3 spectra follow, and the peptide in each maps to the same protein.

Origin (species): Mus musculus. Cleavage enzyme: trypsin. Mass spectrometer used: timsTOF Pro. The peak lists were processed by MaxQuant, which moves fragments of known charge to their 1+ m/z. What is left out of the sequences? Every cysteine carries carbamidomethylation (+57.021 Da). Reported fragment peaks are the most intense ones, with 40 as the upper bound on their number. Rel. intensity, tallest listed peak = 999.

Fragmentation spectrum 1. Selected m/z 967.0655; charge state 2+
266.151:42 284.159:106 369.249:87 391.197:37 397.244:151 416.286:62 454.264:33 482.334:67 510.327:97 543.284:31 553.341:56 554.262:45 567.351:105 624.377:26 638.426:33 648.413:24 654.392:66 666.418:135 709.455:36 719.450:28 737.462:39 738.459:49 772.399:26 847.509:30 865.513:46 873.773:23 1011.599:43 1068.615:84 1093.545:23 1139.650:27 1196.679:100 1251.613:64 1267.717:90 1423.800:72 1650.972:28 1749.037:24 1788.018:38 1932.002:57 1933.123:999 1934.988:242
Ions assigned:
416.286 y(4)
553.341 y(5)
654.392 y(6)
1011.599 y(9)
1068.615 y(10)
1139.650 y(11)
1196.679 y(12)
1267.717 y(13)
1423.800 y(15)
1749.037 y(18)
284.159 b(3)
397.244 b(4)
510.327 b(5)
567.351 b(6)
666.418 b(7)
737.462 b(8)
865.513 b(10)
266.151 b(3)-H2O
648.413 b(7)-H2O
719.450 b(8)-H2O
847.509 b(10)-H2O
369.249 a(4)
482.334 a(5)
638.426 a(7)
709.455 a(8)
1933.123 p
Assignment: PSVIIGVAGAGPLFTHGVIK, firm

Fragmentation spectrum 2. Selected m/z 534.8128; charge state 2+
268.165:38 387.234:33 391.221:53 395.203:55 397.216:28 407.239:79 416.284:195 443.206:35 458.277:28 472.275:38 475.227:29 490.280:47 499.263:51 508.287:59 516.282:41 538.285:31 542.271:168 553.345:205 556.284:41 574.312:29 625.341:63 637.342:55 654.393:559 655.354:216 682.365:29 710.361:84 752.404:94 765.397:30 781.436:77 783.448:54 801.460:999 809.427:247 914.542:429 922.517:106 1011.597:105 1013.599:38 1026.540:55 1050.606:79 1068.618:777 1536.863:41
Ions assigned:
416.284 y(4)
553.345 y(5)
654.393 y(6)
801.460 y(7)
914.542 y(8)
1011.597 y(9)
268.165 b(3)
516.282 b(5)
710.361 b(7)
809.427 b(8)
922.517 b(9)
783.448 y(7)-H2O
682.365 a(7)
781.436 a(8)
1068.618 p
395.203 THGV internal
407.239 HGVI internal
443.206 FTHG internal
499.263 LFTH internal
Assignment: GPLFTHGVIK, firm

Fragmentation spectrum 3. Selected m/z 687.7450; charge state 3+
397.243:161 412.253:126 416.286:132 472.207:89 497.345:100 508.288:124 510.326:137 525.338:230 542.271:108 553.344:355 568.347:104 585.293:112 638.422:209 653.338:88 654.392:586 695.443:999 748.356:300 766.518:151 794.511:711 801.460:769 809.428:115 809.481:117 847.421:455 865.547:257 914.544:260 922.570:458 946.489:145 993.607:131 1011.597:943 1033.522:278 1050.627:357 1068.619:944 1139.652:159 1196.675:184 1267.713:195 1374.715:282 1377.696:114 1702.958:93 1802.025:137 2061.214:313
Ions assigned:
416.286 y(4)
553.344 y(5)
654.392 y(6)
801.460 y(7)
914.544 y(8)
1011.597 y(9)
1068.619 y(10)
1139.652 y(11)
1196.675 y(12)
1267.713 y(13)
412.253 b(4)
525.338 b(5)
638.422 b(6)
695.443 b(7)
794.511 b(8)
865.547 b(9)
922.570 b(10)
993.607 b(11)
1050.627 b(12)
1702.958 b(18)
1802.025 b(19)
497.345 a(5)
766.518 a(8)
2061.214 p
397.243 PSVI internal
510.326 PSVII internal
653.338 PLFTHG internal
Assignment: KPSVIIGVAGAGPLFTHGVIK, firm

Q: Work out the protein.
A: NAD-dependent malic enzyme, mitochondrial (Me2, Q99KE1).

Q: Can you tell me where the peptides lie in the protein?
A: KPSVIIGVAGAGPLFTHGVIK (385-405), PSVIIGVAGAGPLFTHGVIK (386-405), GPLFTHGVIK (396-405).

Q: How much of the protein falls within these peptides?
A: In residues: 21 of 589, or 4%.